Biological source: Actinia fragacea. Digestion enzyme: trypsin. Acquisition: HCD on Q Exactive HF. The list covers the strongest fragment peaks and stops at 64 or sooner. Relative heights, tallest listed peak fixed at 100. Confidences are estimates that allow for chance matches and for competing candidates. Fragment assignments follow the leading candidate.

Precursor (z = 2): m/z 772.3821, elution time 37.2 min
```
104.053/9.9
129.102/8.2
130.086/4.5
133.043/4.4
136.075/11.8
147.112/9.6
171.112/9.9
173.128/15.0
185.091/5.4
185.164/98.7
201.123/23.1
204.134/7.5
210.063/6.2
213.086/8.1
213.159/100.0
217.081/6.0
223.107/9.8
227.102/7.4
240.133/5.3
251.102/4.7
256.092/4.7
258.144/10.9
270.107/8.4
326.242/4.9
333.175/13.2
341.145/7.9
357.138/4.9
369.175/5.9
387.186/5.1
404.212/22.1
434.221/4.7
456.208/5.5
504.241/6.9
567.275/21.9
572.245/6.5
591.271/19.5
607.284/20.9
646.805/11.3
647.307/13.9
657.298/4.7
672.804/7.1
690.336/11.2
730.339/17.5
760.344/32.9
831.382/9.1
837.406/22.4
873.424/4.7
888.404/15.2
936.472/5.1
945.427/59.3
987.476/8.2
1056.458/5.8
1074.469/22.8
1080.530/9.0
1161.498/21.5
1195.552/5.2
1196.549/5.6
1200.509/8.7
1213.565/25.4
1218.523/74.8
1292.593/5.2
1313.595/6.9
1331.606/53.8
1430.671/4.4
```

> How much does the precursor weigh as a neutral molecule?
That works out to 1542.750 Da: (m/z − 1.00728) × 2.

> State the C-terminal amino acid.
Lysine (K)

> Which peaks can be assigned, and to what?
147.112 y1 +K, 333.175 y3 +GE, 404.212 y4 +A, 567.275 y5 +Y, 730.339 y6 +Y, 831.382 y7 +T, 888.404 y8 +G, 945.427 y9 +G, 1074.469 y10 +E, 1161.498 y11 +S, 1218.523 y12 +G, 1331.606 y13 +L, 1430.671 y14 +V, 213.159 b2 +IV, 326.242 b3 +L, 129.102 y1-H2O, 130.086 y1-NH3, 258.144 y2-H2O, 387.186 y4-NH3, 1056.458 y10-H2O, 572.245 y11-H2O++, 1200.509 y12-H2O, 1313.595 y13-H2O, 657.298 y13-H2O++, 185.164 a2, 171.112 int. LG, 217.081 int. SE, 136.075 Y immonium

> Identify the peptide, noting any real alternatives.
1. IVLGSEGGTYYAGEK (99%)